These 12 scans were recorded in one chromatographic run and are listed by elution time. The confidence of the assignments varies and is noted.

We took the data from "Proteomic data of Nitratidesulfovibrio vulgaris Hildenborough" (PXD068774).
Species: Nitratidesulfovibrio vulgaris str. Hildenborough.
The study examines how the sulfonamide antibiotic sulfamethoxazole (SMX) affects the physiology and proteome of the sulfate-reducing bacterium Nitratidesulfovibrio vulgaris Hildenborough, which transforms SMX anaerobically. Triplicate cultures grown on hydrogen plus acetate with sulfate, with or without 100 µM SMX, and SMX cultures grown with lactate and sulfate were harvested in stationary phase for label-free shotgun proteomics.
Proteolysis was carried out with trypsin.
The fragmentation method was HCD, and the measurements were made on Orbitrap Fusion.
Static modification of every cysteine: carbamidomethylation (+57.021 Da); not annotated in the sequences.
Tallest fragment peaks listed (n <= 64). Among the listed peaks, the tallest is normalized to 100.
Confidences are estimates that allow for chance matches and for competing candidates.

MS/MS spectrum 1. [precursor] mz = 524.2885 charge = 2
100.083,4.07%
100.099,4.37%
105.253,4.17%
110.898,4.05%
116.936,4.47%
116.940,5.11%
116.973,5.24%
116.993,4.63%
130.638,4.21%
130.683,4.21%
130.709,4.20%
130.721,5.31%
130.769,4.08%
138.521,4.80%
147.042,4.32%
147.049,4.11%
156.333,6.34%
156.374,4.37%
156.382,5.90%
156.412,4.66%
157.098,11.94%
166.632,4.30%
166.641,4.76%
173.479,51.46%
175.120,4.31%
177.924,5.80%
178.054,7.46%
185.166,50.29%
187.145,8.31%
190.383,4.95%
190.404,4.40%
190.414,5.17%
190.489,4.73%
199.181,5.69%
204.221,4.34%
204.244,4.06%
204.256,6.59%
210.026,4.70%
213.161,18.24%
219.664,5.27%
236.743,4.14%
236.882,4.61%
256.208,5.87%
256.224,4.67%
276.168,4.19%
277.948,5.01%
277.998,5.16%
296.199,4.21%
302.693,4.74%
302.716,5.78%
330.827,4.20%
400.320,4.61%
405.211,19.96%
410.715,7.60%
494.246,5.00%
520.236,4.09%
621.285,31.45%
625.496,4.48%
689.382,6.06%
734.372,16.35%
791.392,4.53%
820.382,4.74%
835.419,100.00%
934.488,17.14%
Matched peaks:
- y1 +R, 175.120
- y3 +TE, 405.211
- y4 +D, 520.236
- y5 +T, 621.285
- y6 +L, 734.372
- y7 +T, 835.419
- y8 +V, 934.488
- b2 +IV, 213.161
- b3-H2O, 296.199
- a2, 185.166
Leading candidate: IVTLTDTER
Reliability: firm, 99%
Formula: C44H78N12O17
Precursor error: +1.6 ppm
Bond coverage: 7 of 8
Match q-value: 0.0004
Taxon: Nitratidesulfovibrio vulgaris
Residues whose order the peaks leave open: T7-E8

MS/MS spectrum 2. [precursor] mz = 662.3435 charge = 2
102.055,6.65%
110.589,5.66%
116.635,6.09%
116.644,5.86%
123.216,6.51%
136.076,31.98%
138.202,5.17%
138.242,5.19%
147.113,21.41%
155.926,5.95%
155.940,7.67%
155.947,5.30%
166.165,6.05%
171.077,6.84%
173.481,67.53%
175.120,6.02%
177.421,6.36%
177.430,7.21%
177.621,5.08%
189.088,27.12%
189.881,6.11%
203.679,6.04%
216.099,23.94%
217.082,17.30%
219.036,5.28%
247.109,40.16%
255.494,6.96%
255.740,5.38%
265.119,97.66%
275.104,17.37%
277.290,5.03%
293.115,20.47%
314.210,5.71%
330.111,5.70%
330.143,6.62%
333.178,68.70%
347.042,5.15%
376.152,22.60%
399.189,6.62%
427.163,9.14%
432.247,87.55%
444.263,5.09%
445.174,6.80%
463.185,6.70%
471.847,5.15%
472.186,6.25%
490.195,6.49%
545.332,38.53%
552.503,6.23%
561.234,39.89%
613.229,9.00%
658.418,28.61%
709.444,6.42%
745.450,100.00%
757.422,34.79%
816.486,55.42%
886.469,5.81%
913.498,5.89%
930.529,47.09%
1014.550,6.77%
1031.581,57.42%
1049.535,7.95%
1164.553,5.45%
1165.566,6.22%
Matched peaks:
- y1 +K, 147.113
- y3 +GE, 333.178
- y4 +V, 432.247
- y5 +I, 545.332
- y6 +L, 658.418
- y7 +S, 745.450
- y8 +A, 816.486
- y9 +N, 930.529
- y10 +T, 1031.581
- b2 +EY, 293.115
- y9-NH3, 913.498
- y10-NH3, 1014.550
- b2-H2O, 275.104
- b3-H2O, 376.152
- b4-H2O, 490.195
- b5-H2O, 561.234
- a1, 102.055
- a2, 265.119
- TN internal, 216.099
- SLI internal, 314.210
- Y immonium, 136.076
Leading candidate: EYTNASLIVGEK
Reliability: firm, 99%
Formula: C58H94N14O21
Precursor error: +0.5 ppm
Bond coverage: 9 of 11
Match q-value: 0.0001
Taxon: Nitratidesulfovibrio vulgaris
Residues whose order the peaks leave open: E1-Y2, G10-E11
Likely co-fragmented peptide: SEEGTTTLDYEPEEVKR (3+, m/z 661.65): y1 175.120, b2 217.082, y6 757.422, y7 886.469, y8 1049.535, y9 1164.553

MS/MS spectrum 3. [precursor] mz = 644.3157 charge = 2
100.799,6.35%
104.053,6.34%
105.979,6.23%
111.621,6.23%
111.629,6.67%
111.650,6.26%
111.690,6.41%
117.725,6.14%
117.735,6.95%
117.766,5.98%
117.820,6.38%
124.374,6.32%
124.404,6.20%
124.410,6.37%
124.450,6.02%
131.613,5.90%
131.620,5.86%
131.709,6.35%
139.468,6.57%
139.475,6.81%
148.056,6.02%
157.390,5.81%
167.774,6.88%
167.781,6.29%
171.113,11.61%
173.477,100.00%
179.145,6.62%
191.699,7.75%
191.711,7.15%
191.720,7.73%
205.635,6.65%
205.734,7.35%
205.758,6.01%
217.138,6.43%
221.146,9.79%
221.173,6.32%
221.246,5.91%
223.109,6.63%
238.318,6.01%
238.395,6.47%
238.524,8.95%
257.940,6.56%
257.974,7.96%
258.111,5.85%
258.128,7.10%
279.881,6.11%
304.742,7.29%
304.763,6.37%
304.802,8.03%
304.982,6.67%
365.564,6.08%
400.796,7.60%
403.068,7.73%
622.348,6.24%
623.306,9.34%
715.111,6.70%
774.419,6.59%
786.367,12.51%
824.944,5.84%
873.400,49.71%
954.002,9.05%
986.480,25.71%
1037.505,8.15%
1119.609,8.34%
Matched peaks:
- y7, 623.306
- y8 +Y, 786.367
- y9 +S, 873.400
- y10 +L, 986.480
- b2 +VA, 171.113
- M immonium, 104.053
Leading candidate: VAMLSYSTGSSGK
Reliability: good, 90%
Formula: C54H90N14O20S
Precursor error: -0.6 ppm
Bond coverage: 5 of 12
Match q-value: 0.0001
Taxon: Nitratidesulfovibrio vulgaris
Residues whose order the peaks leave open: V1-A2, S7-K13

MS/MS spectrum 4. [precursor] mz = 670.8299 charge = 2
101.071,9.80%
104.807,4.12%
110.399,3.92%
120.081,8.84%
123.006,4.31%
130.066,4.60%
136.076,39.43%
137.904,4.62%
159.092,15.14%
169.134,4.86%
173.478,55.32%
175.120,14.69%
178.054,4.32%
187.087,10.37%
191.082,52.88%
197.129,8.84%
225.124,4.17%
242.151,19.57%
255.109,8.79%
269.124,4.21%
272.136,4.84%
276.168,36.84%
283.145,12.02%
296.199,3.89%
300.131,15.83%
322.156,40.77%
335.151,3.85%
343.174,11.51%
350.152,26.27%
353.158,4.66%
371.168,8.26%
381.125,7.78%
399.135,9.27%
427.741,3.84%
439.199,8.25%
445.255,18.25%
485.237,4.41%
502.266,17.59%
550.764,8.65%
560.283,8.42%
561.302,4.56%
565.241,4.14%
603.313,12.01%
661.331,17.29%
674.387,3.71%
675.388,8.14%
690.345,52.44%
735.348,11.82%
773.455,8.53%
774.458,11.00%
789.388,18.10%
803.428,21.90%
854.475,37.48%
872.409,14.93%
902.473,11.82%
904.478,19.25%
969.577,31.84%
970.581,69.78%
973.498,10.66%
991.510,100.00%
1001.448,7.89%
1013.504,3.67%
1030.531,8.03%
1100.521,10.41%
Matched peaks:
- y1 +R, 175.120
- y2 +T, 276.168
- y4 +PE, 502.266
- y5 +T, 603.313
- y6 +S, 690.345
- y7 +L, 803.428
- y8 +T, 904.478
- y9 +S, 991.510
- b2 +YW, 350.152
- y4-NH3, 485.237
- y9-H2O, 973.498
- a2, 322.156
- Y immonium, 136.076
- W immonium, 159.092
Leading candidate: YWSTLSTPETR
Reliability: firm, 99%
Formula: C60H89N15O20
Precursor error: +3.3 ppm
Bond coverage: 8 of 10
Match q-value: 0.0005
Taxon: Nitratidesulfovibrio vulgaris
Residues whose order the peaks leave open: Y1-W2, P8-E9

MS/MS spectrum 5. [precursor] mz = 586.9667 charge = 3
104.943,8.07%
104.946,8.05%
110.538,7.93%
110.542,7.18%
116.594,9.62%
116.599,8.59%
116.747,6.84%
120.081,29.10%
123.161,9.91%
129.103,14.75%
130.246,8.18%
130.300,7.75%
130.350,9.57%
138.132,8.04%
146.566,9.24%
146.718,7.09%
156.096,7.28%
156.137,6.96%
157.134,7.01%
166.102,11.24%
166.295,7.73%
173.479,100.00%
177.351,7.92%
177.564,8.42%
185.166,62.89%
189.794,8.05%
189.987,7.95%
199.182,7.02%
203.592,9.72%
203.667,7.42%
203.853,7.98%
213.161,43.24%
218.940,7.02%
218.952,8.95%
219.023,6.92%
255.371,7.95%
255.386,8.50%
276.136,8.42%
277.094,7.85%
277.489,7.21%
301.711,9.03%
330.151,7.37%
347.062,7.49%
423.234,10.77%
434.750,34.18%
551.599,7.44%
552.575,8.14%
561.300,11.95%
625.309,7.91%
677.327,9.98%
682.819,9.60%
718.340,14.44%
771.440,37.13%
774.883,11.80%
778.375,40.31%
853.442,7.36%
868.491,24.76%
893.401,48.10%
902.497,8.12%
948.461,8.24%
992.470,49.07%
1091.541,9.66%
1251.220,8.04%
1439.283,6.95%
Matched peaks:
- y5, 561.300
- y7 +PL, 771.440
- y8 +P, 868.491
- y8 2+, 434.750
- y1-H2O, 129.103
- F immonium, 120.081
Leading candidate: AAFQVVDCPPLTQQGK
Reliability: tentative, 60%

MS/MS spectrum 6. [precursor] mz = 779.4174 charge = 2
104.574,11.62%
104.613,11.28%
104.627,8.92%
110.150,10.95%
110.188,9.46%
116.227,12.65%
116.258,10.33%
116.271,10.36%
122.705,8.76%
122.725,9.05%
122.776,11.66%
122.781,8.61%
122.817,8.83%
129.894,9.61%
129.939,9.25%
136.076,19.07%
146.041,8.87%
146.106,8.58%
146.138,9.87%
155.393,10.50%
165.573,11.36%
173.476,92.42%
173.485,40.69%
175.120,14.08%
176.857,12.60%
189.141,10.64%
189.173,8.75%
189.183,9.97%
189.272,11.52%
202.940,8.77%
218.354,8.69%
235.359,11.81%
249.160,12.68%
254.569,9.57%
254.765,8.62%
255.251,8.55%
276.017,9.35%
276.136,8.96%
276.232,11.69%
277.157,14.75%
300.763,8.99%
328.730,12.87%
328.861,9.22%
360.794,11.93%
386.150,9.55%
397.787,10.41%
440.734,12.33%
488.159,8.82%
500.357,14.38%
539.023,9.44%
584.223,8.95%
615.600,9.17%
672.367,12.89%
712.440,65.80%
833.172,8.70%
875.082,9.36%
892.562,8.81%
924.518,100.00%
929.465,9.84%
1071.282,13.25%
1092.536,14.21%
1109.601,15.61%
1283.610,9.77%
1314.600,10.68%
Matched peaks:
- y1 +R, 175.120
- y4 +LVI, 500.357
- y6 +PD, 712.440
- y8 +PD, 924.518
- y10 +GQ, 1109.601
- b2 +LY, 277.157
- a2, 249.160
- Y immonium, 136.076
Leading candidate: LYTAGQPDPDLVIR
Reliability: good, 90%
Formula: C70H112N18O22
Precursor error: +0.3 ppm
Bond coverage: 6 of 13
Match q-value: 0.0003
Taxon: Nitratidesulfovibrio vulgaris
Residues whose order the peaks leave open: L1-Y2, T3-A4, G5-Q6, P7-D8, P9-D10, L11-I13

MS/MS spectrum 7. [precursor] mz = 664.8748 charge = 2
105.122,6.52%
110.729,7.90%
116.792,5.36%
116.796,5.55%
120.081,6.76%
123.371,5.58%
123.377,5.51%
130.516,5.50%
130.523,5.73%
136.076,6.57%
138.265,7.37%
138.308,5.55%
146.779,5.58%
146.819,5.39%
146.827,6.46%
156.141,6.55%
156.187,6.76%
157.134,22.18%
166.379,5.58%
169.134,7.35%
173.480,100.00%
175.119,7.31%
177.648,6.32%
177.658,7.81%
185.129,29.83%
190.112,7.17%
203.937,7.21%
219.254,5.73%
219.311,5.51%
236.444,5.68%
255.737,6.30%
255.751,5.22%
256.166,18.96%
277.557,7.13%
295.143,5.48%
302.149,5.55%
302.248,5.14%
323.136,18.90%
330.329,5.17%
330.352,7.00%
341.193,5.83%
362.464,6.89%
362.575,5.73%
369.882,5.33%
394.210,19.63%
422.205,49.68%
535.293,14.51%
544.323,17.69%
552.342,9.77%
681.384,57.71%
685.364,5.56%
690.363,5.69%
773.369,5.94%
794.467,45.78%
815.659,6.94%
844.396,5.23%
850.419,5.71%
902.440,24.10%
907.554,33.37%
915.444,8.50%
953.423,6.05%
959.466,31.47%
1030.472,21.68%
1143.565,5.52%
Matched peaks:
- y1 +R, 175.119
- y5, 544.323
- y6 +H, 681.384
- y6 2+, 341.193
- y7 +L, 794.467
- y8 +L, 907.554
- y10 2+ +PV, 552.342
- b3 +[Gln->pyro-Glu]-QNP, 323.136
- b4 +V, 422.205
- b5 +L, 535.293
- a3, 295.143
- a4, 394.210
- LAA internal, 256.166
Leading candidate: [Gln->pyro-Glu]-QNPVLLHNLAAR
Reliability: firm, 99%
Formula: C59H97N19O16
Precursor error: -0.8 ppm
Bond coverage: 7 of 11
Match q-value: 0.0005
Taxon: Nitratidesulfovibrio vulgaris
Residues whose order the peaks leave open: Q1-N2, N8-A11

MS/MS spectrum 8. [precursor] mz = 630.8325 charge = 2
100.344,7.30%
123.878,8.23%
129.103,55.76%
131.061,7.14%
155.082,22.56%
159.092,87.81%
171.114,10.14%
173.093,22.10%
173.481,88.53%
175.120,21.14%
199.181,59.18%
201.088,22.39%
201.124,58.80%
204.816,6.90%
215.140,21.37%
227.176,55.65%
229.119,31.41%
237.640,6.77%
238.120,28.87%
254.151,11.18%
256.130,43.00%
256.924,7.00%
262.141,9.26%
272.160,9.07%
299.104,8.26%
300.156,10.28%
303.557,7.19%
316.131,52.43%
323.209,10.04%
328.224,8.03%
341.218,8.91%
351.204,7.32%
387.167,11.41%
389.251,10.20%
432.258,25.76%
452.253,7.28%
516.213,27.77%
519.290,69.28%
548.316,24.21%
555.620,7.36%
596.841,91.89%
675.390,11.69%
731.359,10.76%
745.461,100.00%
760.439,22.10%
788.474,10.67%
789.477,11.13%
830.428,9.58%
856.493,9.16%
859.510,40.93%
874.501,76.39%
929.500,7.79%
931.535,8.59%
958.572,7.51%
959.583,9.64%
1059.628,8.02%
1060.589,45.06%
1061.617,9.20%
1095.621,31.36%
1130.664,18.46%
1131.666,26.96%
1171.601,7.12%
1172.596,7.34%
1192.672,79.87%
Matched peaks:
- y1 +R, 175.120
- y4 +GLS, 432.258
- y5 +S, 519.290
- y7 +II, 745.461
- y8 +E, 874.501
- y9 +W, 1060.589
- b2 +AE, 201.088
- b3 +W, 387.167
- b4 +E, 516.213
- y8-H2O, 856.493
- y10-NH3, 1172.596
- a2, 173.093
- W immonium, 159.092
Leading candidate: AEWEIISGLSR
Reliability: firm, 99%
Formula: C56H89N15O18
Precursor error: -0.4 ppm
Bond coverage: 6 of 10
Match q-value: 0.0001
Taxon: Nitratidesulfovibrio vulgaris
Residues whose order the peaks leave open: A1-E2, G8-S10

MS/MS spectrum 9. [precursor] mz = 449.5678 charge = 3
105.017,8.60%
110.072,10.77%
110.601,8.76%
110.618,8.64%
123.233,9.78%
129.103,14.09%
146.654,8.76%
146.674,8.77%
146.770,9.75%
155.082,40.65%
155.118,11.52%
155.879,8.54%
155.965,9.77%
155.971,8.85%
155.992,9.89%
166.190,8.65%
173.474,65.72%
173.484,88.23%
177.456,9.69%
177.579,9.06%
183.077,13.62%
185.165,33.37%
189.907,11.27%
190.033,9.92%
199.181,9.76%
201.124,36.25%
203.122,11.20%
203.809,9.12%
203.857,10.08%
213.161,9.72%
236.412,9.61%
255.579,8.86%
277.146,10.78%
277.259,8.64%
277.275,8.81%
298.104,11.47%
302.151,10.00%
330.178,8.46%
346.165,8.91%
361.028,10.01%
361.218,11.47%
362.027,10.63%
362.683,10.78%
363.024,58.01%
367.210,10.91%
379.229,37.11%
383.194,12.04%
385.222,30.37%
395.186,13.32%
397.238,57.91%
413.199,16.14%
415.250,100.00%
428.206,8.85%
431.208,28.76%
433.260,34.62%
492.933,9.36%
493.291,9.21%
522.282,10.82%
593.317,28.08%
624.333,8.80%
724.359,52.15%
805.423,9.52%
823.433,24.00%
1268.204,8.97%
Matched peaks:
- y3 +HTK, 385.222
- y4 +H, 522.282
- y5 +A, 593.317
- y6 +M, 724.359
- y6 2+, 362.683
- y7 +V, 823.433
- b2 +[Gln->pyro-Glu]-QA, 183.077
- b3 +D, 298.104
- y1-H2O, 129.103
- y3-H2O, 367.210
- y7-H2O, 805.423
- a2, 155.082
- AHH internal, 346.165
- H immonium, 110.072
Leading candidate: [Gln->pyro-Glu]-QADLIVMAHHTK
Reliability: firm, 99%
Formula: C59H95N17O17S
Precursor error: +0.2 ppm
Bond coverage: 7 of 11
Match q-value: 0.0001
Taxon: Nitratidesulfovibrio vulgaris
Residues whose order the peaks leave open: Q1-A2, H10-K12

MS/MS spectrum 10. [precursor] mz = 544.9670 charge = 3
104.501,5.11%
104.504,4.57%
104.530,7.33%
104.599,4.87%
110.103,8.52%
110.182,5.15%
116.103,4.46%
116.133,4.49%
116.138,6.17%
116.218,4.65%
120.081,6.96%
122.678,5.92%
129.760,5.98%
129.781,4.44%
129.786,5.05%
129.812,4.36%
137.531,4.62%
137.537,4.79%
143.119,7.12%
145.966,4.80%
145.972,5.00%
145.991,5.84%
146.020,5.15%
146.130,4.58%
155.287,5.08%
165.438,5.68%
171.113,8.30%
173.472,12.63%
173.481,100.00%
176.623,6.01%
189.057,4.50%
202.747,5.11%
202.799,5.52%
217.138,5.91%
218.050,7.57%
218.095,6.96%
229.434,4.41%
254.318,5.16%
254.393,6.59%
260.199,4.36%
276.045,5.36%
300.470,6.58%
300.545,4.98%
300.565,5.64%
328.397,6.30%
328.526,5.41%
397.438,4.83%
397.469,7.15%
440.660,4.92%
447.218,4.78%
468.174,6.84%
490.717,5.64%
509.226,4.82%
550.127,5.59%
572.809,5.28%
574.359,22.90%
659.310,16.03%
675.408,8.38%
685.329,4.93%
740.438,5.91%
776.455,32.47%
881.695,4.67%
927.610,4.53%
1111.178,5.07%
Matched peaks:
- y2 +LK, 260.199
- y6, 574.359
- y7 +T, 675.408
- y8 +T, 776.455
- b2 +VA, 171.113
- b6, 659.310
- a2, 143.119
Leading candidate: VAMLEDVVTTGGSLLK
Reliability: good, 90%
Formula: C71H125N17O24S
Precursor error: -0.8 ppm
Bond coverage: 6 of 15
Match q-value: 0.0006
Taxon: Nitratidesulfovibrio vulgaris
Residues whose order the peaks leave open: V1-A2, M3-D6, G11-L14, L15-K16

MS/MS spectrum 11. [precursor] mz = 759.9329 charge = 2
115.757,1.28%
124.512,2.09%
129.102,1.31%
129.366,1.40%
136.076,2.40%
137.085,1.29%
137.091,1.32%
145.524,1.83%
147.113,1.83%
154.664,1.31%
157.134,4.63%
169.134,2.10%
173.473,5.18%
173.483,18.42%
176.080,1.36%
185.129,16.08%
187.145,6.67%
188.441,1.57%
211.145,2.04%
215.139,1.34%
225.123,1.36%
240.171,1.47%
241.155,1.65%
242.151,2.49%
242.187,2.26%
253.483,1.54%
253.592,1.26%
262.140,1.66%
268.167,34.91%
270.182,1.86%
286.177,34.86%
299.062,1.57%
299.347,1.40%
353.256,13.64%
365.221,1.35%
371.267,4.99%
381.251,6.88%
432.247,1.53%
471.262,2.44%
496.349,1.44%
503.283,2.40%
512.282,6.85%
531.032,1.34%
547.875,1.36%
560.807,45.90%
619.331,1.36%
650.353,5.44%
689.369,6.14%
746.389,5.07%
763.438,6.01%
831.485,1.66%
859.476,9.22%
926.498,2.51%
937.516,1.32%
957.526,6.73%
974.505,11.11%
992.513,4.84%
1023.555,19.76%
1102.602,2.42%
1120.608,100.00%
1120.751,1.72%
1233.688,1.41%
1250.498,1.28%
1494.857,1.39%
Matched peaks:
- y1 +K, 147.113
- y2 +D, 262.140
- y4 +GI, 432.247
- y5 +A, 503.283
- y6 +F, 650.353
- y7 +L, 763.438
- y8 +Y, 926.498
- y9 +P, 1023.555
- y9 2+, 512.282
- y10 +P, 1120.608
- y10 2+, 560.807
- y11 +L, 1233.688
- b2 +LA, 185.129
- b3 +T, 286.177
- y1-H2O, 129.102
- y10-H2O, 1102.602
- b3-H2O, 268.167
- b4-H2O, 381.251
- a2, 157.134
- TL-CO internal, 187.145
- LP internal, 211.145
- TL internal, 215.139
- AGI internal, 242.151
- LPPY internal, 471.262
- PPYLFA internal, 689.369
- Y immonium, 136.076
Leading candidate: LATLPPYLFAGIDK
Reliability: firm, 99%
Formula: C74H115N15O19
Precursor error: +1.2 ppm
Bond coverage: 11 of 13
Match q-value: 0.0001
Taxon: Nitratidesulfovibrio vulgaris
Residues whose order the peaks leave open: L1-A2, G11-I12

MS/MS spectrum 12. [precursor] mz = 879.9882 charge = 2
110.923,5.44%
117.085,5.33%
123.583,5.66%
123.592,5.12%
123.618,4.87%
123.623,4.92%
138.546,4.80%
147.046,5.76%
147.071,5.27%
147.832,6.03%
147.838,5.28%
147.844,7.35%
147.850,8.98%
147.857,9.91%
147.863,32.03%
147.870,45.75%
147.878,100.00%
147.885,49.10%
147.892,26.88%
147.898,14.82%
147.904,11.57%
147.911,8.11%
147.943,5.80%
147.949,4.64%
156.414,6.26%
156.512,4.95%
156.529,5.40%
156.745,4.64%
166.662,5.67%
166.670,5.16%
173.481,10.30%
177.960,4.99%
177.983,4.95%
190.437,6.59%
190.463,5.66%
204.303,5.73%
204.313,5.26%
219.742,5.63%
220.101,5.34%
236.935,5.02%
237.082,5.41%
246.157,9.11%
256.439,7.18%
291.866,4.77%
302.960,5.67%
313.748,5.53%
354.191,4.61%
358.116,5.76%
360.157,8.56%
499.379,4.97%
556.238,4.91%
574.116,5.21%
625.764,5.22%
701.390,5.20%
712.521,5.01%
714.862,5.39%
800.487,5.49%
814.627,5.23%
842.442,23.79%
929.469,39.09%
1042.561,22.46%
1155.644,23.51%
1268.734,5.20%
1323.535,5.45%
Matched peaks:
- y2 +AR, 246.157
- y8, 842.442
- y9 +S, 929.469
- y10 +L, 1042.561
- y11 +L, 1155.644
- y12 +L, 1268.734
- b3-H2O, 360.157
Leading candidate: FETLLLLSPELAADAR
Reliability: good, 90%
Formula: C80H131N19O25
Precursor error: +3.1 ppm
Bond coverage: 6 of 15
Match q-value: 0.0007
Taxon: Nitratidesulfovibrio vulgaris
Residues whose order the peaks leave open: F1-L4, P9-D14, A15-R16